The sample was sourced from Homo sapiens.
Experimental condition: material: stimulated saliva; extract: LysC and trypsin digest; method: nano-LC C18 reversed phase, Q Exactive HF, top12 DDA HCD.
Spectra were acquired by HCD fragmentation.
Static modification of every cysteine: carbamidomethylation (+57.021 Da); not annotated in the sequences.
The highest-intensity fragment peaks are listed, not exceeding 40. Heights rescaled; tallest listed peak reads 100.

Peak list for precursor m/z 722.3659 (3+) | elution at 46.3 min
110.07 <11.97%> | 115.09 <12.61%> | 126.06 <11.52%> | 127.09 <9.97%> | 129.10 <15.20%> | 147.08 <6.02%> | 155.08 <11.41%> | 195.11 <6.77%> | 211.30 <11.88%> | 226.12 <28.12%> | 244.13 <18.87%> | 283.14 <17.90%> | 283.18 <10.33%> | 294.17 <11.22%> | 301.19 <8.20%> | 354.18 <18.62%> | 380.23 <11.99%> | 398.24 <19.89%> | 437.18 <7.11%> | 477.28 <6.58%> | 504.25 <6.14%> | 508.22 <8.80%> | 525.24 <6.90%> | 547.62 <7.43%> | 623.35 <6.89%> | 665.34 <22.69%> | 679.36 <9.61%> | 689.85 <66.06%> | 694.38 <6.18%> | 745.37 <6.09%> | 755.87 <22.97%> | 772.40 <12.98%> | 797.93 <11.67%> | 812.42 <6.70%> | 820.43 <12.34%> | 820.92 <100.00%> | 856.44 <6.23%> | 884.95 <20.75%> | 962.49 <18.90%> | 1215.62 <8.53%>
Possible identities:
  GNPQGAPPQGGNKPQ(+0.98)GPPSPPGK (85%)
Theoretical neutral mass: 2164.0661 Da
Precursor error: +4.5 ppm
Explained intensity: 55%
Bond coverage: 8 of 22
From protein: Basic salivary proline-rich protein 2 (PRB2, P02812)
Location: 34-56
Observed mass: 2164.076 Da
Peak identities: 129.10 (y1-H2O), 226.12 (GAP internal), 283.14 (PQG internal), 283.18 (y3-H2O), 301.19 (y3), 354.18 (PQGA internal), 380.23 (y4-H2O), 398.24 (y4), 437.18 (b5-NH3), 508.22 (b6-NH3), 525.24 (b6), 665.34 (y21+++), 772.40 (y16++), 812.42 (y17-NH3++), 820.92 (y17++), 856.44 (y18++), 884.95 (y19++), 962.49 (y10)